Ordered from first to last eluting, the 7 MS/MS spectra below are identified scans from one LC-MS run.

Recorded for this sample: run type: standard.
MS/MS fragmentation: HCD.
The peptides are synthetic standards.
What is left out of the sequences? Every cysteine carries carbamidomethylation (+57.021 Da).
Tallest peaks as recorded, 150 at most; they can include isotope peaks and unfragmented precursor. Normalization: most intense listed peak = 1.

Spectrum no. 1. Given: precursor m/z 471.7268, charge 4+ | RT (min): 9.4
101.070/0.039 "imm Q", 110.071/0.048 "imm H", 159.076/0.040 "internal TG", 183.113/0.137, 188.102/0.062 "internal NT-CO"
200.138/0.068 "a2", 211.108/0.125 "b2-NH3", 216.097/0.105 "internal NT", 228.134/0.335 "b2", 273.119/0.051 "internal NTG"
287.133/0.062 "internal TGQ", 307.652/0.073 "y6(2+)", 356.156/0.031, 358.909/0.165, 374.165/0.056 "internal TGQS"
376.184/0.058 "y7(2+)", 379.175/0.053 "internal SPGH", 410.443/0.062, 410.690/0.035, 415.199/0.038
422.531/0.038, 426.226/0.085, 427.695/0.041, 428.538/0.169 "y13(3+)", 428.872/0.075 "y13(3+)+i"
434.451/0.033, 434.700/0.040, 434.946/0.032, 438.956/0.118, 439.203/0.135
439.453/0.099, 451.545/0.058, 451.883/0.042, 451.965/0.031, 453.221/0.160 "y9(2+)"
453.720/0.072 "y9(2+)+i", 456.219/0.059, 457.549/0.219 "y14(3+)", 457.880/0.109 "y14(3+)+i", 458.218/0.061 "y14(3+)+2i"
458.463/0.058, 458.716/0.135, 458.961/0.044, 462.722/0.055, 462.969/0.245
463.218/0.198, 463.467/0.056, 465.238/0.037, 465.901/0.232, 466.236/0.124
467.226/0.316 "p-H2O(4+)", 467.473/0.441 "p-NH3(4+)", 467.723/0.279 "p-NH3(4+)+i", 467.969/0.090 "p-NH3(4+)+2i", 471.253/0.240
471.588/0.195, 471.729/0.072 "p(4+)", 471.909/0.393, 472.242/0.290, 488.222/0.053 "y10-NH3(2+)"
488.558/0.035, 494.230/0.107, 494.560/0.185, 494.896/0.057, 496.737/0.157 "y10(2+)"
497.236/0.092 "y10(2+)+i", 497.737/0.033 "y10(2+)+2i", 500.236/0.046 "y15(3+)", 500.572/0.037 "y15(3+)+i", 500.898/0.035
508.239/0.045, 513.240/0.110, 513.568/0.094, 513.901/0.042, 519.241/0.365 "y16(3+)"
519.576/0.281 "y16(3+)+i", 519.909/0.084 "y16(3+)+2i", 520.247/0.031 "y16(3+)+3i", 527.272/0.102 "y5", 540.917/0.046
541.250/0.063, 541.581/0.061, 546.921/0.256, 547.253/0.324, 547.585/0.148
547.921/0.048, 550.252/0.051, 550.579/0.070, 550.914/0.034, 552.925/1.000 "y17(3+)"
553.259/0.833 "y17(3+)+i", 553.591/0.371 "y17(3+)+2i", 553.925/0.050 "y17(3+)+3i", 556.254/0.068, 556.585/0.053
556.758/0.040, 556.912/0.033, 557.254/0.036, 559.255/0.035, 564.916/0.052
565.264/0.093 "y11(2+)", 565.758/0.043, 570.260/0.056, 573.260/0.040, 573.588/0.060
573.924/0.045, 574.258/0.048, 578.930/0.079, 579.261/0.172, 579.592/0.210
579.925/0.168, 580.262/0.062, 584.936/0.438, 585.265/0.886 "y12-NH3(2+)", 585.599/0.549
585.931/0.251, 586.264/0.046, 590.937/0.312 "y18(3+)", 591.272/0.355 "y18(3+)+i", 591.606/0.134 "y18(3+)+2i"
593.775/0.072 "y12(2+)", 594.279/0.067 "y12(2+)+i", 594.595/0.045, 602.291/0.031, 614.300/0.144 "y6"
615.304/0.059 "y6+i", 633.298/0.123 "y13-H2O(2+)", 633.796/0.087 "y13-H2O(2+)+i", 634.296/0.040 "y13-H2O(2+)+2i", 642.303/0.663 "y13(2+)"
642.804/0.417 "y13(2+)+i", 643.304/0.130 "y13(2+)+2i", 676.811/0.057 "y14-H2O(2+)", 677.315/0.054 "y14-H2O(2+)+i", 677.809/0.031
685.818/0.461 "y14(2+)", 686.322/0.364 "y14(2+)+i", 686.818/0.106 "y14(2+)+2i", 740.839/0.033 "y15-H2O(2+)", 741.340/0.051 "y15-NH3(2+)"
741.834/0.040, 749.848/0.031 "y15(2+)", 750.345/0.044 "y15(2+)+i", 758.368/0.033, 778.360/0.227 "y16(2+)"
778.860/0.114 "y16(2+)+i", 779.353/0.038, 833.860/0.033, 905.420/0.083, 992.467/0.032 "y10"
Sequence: LNTGQSPGHSPGHSTGHGR, probability 99%
Formula: C76H118N30O27

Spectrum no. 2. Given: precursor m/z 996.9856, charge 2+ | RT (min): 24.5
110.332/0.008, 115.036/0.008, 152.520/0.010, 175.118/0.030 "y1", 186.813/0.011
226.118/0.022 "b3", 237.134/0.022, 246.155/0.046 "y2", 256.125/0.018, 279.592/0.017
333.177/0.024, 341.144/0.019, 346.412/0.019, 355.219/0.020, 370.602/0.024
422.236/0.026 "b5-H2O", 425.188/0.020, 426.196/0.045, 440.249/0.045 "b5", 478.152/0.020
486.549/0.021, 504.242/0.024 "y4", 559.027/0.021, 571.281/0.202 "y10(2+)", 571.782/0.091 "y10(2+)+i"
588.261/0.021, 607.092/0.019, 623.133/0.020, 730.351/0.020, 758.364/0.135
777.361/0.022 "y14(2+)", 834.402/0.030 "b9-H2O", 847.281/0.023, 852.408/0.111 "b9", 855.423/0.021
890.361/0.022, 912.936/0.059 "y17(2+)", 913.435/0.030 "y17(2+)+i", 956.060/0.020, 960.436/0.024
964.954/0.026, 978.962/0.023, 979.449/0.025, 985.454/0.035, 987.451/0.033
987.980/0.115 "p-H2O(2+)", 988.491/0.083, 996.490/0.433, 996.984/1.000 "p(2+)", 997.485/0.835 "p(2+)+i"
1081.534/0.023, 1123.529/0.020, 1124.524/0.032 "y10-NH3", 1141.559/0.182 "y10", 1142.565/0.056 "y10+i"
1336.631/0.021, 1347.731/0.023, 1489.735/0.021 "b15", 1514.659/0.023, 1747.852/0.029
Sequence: APGTLPEADPSARPEEEAR, probability 90%
Formula: C83H133N25O32

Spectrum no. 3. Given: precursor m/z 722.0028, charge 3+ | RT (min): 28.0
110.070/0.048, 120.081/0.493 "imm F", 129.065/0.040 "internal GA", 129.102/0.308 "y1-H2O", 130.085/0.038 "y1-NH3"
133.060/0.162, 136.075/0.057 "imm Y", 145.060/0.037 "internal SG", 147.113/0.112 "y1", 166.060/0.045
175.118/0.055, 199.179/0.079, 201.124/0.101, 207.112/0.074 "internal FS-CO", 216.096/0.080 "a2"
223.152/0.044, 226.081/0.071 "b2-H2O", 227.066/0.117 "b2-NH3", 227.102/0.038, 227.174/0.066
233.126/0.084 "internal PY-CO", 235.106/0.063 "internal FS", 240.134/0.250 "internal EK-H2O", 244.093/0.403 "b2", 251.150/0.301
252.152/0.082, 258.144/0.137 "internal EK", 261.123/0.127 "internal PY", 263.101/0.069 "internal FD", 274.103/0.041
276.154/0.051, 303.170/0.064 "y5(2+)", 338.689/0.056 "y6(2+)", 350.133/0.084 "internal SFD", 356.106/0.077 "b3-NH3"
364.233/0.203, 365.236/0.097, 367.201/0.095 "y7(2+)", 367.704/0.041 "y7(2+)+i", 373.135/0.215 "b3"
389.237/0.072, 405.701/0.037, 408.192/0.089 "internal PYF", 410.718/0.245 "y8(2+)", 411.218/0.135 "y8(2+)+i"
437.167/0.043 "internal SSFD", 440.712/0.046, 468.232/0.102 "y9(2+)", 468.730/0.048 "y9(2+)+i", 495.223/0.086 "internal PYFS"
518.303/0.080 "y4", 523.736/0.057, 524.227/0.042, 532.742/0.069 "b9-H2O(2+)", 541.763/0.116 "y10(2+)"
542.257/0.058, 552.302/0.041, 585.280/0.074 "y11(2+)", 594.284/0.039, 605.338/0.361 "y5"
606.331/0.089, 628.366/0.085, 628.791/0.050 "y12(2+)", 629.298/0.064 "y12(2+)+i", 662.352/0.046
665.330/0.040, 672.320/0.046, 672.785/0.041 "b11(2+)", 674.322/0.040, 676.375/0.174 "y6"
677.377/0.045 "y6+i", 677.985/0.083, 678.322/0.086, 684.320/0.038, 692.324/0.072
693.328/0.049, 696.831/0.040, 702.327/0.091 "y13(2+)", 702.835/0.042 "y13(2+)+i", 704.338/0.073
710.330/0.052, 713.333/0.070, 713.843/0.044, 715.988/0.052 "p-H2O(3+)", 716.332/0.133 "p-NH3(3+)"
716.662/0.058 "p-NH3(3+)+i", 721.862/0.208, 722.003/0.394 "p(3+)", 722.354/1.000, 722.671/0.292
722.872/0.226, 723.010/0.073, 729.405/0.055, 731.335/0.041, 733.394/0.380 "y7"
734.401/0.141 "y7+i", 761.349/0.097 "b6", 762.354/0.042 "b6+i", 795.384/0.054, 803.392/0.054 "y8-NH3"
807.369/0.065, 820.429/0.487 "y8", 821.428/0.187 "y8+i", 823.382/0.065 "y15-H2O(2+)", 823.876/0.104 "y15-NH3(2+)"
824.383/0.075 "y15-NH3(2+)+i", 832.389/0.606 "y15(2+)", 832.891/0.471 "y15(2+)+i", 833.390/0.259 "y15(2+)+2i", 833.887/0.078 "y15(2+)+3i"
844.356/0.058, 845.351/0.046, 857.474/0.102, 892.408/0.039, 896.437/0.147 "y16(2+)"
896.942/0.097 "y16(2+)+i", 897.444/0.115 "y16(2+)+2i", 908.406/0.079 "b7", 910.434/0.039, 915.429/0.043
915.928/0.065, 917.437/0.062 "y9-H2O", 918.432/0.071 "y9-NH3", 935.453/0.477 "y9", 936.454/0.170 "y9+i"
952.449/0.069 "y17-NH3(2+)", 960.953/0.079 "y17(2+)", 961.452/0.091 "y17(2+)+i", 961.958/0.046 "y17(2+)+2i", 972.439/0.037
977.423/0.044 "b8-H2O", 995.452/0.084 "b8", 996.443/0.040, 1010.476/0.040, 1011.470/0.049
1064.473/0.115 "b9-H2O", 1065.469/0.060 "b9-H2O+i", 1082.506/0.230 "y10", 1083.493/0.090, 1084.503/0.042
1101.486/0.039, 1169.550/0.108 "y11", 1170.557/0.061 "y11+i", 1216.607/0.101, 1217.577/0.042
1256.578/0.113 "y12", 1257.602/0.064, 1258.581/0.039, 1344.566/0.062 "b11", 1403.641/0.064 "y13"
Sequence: DQEKPYFSSFDSGASTNRK, probability 99%
Formula: C93H138N26O34

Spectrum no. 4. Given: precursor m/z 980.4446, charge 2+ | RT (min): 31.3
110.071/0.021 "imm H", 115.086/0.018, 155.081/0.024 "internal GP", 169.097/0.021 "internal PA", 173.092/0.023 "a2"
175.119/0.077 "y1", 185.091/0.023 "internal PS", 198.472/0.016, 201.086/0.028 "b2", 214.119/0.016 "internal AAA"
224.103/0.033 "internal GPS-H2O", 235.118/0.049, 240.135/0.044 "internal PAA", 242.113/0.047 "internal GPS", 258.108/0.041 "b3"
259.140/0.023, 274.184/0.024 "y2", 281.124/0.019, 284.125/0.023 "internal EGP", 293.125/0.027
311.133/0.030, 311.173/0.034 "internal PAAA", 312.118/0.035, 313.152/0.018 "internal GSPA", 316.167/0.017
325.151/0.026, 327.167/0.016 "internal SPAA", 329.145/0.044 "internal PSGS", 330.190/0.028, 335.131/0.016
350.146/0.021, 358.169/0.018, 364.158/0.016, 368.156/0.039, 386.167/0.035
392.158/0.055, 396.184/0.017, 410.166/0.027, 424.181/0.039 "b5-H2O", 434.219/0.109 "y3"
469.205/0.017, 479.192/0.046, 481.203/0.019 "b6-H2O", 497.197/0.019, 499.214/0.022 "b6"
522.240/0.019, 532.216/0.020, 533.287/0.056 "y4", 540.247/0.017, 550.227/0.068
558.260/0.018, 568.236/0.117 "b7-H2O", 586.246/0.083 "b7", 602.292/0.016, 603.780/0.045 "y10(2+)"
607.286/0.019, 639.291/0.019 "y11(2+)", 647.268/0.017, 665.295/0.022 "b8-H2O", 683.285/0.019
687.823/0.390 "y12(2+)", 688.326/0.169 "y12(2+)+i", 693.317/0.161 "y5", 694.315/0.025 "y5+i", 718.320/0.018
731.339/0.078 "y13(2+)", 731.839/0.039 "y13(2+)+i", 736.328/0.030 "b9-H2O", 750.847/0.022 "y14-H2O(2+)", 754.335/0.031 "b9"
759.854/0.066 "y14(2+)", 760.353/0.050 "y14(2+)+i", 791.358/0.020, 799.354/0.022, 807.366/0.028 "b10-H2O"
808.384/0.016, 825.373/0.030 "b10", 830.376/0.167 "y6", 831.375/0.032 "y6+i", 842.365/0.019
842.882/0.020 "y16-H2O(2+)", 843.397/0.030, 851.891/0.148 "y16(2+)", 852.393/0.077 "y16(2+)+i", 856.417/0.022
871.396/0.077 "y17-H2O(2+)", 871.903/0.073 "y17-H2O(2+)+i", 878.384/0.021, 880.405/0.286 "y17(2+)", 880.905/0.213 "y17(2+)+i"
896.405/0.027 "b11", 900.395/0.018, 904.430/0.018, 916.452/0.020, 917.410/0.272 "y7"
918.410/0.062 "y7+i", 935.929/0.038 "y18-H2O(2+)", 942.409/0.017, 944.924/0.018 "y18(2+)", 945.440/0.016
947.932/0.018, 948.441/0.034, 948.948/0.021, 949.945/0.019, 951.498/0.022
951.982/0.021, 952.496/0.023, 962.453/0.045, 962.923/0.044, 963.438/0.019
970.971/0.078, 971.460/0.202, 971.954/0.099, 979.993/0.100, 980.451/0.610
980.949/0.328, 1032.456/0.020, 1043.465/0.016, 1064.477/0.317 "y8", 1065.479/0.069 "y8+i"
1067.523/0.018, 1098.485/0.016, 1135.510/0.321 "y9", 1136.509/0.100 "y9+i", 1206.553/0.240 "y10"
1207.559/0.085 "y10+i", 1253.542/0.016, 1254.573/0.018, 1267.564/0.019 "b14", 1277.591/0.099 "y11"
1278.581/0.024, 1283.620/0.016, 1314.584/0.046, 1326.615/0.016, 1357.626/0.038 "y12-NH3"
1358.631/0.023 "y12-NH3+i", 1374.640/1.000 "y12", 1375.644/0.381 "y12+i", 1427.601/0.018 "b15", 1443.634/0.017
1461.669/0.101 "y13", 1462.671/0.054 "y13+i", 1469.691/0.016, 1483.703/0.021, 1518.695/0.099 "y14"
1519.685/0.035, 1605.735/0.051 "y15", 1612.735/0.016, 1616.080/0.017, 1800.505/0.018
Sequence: AEGPSGSPAAAFSHCVCVR, probability 99%
Formula: C81H126N26O27S2

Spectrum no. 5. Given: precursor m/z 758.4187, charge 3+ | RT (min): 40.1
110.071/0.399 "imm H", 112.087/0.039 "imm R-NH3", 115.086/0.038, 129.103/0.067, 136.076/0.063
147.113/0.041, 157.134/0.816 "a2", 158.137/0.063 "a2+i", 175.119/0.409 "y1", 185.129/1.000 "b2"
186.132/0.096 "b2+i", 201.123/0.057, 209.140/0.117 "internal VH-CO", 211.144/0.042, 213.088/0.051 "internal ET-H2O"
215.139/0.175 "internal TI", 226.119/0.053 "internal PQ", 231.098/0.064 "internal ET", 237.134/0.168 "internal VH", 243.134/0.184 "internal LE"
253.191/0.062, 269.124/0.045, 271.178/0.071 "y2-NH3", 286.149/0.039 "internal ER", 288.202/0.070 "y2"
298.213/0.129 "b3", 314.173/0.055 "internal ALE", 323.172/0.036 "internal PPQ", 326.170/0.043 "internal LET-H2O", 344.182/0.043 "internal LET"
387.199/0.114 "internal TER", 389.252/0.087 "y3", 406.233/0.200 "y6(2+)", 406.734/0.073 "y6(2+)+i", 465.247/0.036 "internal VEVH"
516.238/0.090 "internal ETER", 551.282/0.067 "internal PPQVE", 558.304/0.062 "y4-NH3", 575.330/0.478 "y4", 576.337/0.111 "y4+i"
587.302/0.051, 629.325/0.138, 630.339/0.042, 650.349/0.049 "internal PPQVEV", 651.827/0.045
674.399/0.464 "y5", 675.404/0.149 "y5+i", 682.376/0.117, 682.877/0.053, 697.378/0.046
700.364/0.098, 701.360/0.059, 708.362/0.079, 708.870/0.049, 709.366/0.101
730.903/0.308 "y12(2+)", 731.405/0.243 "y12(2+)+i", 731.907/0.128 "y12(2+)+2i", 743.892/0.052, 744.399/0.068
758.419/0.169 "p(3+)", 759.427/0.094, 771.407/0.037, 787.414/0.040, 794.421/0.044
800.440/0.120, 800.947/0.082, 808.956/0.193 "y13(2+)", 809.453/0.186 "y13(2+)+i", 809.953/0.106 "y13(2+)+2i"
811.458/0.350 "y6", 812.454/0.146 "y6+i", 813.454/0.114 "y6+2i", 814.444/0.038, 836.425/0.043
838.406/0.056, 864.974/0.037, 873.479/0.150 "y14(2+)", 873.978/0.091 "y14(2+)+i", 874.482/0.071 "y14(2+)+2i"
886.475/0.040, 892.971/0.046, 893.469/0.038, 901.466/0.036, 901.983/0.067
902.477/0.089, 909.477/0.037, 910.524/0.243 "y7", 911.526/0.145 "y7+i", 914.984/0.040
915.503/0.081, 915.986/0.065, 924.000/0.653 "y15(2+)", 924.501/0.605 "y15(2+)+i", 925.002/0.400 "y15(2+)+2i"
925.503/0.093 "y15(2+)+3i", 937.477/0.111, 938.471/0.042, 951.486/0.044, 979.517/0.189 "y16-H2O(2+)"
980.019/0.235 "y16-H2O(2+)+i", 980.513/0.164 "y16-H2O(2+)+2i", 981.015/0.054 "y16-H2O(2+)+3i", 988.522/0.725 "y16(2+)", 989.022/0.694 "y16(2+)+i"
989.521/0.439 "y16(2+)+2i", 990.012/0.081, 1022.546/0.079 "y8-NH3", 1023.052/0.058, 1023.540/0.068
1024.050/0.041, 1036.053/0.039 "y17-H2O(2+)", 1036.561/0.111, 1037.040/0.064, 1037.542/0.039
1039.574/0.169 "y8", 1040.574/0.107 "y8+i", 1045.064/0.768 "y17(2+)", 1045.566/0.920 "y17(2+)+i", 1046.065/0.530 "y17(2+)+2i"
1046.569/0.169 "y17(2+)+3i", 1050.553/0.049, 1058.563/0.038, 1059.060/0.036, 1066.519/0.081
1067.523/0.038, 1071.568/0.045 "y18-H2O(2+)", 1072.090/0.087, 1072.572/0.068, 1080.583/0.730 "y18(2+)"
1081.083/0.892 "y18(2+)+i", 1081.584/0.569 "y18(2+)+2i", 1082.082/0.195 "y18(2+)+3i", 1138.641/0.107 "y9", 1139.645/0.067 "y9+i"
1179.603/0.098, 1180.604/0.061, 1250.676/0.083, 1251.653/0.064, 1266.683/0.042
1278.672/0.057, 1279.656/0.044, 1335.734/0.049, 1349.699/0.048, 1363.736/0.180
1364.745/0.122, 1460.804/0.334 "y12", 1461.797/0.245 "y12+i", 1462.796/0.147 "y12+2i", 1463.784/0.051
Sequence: IALETERPPQVEVHVWTIR, probability 99%
Formula: C103H165N29O29

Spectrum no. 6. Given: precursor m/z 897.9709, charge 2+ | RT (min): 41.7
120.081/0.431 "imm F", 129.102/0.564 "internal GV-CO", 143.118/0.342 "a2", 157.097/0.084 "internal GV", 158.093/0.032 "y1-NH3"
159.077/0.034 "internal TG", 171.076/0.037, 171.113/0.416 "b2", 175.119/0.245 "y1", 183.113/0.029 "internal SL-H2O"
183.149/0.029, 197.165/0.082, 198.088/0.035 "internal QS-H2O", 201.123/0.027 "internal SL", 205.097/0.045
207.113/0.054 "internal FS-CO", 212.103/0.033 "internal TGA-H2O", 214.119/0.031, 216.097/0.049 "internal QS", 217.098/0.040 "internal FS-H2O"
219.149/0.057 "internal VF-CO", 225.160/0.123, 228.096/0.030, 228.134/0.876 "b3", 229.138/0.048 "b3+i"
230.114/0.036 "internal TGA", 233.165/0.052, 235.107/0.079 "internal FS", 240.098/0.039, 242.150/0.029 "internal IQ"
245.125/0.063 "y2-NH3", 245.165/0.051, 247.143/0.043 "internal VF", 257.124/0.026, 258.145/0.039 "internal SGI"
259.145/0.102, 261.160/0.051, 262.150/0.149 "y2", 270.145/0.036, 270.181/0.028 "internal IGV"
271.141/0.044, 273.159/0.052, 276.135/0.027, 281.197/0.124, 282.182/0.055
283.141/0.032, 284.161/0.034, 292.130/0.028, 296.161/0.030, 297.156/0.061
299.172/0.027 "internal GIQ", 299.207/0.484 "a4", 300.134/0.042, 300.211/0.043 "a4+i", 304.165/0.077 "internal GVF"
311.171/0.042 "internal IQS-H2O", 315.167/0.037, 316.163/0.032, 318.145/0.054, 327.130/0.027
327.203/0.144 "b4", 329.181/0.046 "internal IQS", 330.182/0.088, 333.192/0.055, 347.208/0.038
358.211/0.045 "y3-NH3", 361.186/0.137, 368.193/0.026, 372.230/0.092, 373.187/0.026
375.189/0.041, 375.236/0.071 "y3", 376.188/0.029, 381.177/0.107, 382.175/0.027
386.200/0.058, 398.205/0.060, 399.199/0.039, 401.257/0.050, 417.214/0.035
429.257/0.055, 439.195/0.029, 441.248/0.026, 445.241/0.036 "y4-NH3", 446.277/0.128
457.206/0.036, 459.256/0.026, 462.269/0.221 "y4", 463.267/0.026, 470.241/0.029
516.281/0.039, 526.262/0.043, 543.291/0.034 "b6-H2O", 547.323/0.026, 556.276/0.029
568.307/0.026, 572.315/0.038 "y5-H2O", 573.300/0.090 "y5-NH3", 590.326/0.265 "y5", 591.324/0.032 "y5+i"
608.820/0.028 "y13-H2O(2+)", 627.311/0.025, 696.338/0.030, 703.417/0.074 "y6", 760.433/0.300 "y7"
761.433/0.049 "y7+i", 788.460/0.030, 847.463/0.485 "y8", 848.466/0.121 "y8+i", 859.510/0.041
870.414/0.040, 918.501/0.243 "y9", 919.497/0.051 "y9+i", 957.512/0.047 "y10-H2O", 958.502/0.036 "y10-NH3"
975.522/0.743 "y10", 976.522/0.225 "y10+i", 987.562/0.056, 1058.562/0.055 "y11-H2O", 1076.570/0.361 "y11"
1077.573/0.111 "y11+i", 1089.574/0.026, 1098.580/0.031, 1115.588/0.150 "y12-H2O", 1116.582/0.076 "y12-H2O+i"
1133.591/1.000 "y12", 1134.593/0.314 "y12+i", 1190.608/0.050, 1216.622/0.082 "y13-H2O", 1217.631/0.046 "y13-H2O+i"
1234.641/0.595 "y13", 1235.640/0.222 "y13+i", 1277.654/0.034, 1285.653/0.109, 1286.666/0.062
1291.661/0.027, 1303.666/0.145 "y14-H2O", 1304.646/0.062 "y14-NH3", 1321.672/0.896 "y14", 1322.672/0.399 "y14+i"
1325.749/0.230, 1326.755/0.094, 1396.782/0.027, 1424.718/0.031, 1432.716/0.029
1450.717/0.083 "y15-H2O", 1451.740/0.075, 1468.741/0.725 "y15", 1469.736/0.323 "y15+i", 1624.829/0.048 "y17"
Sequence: GIGVFSTGTGASGIQSLSR, probability 99%
Formula: C76H127N23O27

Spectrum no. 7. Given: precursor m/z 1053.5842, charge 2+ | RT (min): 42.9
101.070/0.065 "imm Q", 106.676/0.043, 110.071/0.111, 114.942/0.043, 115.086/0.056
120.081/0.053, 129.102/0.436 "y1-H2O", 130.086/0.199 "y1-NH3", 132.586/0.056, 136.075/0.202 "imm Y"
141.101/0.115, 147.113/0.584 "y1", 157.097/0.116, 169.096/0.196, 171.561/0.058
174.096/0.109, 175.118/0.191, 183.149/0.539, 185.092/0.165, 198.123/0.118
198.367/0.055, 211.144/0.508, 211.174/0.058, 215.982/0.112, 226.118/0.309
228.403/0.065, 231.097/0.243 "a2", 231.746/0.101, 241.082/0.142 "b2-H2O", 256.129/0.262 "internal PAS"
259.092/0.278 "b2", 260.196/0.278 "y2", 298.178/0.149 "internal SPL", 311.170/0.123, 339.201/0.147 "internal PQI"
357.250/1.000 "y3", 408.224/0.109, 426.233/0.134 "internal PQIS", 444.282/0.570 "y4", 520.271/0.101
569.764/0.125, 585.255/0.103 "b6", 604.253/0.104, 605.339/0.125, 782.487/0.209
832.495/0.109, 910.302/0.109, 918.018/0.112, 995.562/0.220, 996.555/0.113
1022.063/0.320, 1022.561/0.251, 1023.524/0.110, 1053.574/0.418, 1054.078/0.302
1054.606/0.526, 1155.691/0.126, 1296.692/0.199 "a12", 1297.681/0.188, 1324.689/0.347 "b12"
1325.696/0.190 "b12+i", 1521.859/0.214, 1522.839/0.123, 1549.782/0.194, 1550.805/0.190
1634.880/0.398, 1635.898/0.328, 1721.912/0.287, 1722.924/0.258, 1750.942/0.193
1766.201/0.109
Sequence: EEAPASPLRPLYPQISPLK, probability 99%
Formula: C97H156N24O28